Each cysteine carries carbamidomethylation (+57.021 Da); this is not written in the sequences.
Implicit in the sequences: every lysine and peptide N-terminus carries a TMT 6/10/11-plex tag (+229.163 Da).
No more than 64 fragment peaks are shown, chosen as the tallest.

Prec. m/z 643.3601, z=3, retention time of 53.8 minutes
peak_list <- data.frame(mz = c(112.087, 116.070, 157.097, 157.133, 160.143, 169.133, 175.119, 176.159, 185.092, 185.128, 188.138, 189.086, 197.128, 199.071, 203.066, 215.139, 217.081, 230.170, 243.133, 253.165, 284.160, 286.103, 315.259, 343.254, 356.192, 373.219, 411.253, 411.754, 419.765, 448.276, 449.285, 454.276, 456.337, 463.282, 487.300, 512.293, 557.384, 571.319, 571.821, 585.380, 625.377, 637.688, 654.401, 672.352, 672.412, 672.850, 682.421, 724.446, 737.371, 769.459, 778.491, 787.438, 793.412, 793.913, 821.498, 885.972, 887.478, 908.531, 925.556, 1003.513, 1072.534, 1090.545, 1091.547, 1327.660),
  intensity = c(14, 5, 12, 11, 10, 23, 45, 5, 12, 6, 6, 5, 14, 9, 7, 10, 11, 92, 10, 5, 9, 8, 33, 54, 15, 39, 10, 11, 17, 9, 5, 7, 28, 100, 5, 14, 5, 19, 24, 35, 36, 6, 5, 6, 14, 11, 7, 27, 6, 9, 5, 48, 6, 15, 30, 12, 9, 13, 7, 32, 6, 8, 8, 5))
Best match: IIESDTDSPVIRPTR - 0.99
Monoisotopic mass: 1927.0577 Da
Precursor error: +0.4 ppm
Matched intensity: 86%
Source protein: BRWD3 (BRWD3, Q9VC96)
Position in protein: 1793-1807
Protein's organism: Drosophila melanogaster
Fragment ions: immonium R-17 112.087, internal SP-28 157.097, internal PV-28 169.133, y1 175.119, internal SP 185.092, internal ES-28 189.086, internal PV 197.128, internal ES-18 199.071, internal SD 203.066, internal IE-28 215.139, internal ES 217.081, intact tag 230.170, internal IE 243.133, internal SPV 284.160, a1 315.259, b1 343.254, y3-17 356.192, y3 373.219, y7-17^2+ 411.253, y7-17^2+ iso1 411.754, y7^2+ 419.765, y8-18^2+ 454.276, b2 456.337, y8^2+ 463.282, y4-17 512.293, a3 557.384, y10^2+ 571.319, y10^2+ iso1 571.821, b3 585.380, y5-17 625.377, p-17^3+ 637.688, b4-18 654.401, y12^2+ 672.352, b4 672.412, y6-17 724.446, b5 787.438, y14^2+ 793.412, y7-17 821.498, y8-17 908.531, y8 925.556, b7 1003.513, b8-18 1072.534, b8 1090.545, b8 iso1 1091.547

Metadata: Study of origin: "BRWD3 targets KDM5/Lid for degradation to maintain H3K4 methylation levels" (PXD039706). This one is from Drosophila melanogaster. Sample conditions: material: embryos; time: 18-24 h after egg laying; extract: anti-HA immunoprecipitation; mixed conditions: BRWD3-HA IP and Oregon-R control IP, 3 replicates each. The sample was digested using trypsin. These are HCD spectra acquired on Orbitrap Fusion.